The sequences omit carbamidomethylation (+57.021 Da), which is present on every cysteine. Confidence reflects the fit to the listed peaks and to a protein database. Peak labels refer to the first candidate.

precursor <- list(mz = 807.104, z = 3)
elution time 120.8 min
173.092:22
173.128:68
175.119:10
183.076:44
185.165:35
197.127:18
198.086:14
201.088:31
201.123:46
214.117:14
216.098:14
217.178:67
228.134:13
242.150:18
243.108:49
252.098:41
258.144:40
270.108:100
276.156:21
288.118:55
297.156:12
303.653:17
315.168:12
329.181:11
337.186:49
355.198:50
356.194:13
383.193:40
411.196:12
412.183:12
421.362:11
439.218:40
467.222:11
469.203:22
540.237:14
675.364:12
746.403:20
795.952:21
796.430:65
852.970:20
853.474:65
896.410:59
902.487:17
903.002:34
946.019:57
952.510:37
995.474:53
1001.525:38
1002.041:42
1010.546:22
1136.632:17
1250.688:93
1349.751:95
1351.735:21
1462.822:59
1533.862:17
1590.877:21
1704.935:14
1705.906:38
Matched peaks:
  276.156 y(2)
  439.218 y(3)
  796.430 y(6)
  952.510 y(7)
  1136.632 y(9)
  1250.688 y(10)
  1349.751 y(11)
  1462.822 y(12)
  1533.862 y(13)
  1590.877 y(14)
  795.952 y(14) 2+
  1704.935 y(15)
  852.970 y(15) 2+
  946.019 y(17) 2+
  201.088 b(2)
  288.118 b(3)
  258.144 y(2)-H2O
  1001.525 y(18)-NH3 2+
  183.076 b(2)-H2O
  270.108 b(3)-H2O
  383.193 b(4)-H2O
  173.092 a(2)
  173.128 int SI-CO
  198.086 int QS-H2O
  201.123 int SI
  214.117 int VN
  216.098 int QS
  242.150 int IQ
  243.108 int NGA
  329.181 int SIQ
  356.194 int NGAI
First choice: EASIQSVNGAIVNALRPFLYEK
Estimated probability: 99%
Theoretical neutral mass: 2418.2907 Da
Intensity explained: 60%
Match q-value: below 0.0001
Organism: Streptococcus mutans
Precursor neutral mass: 2418.290 Da
Order not shown by the fragments: E1-A2, I4-Q5, S6-V7, A14-L15, P17-L19, E21-K22

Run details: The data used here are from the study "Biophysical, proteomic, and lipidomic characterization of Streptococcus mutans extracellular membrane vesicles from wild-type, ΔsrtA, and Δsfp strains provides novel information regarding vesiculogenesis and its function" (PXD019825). The sample material stems from Streptococcus mutans serotype C. Recorded for this sample: material: cytoplasmic membrane; medium: Terleckyj defined medium; genotype: wild type. Proteins were digested with trypsin. MS/MS acquired on Q Exactive HF.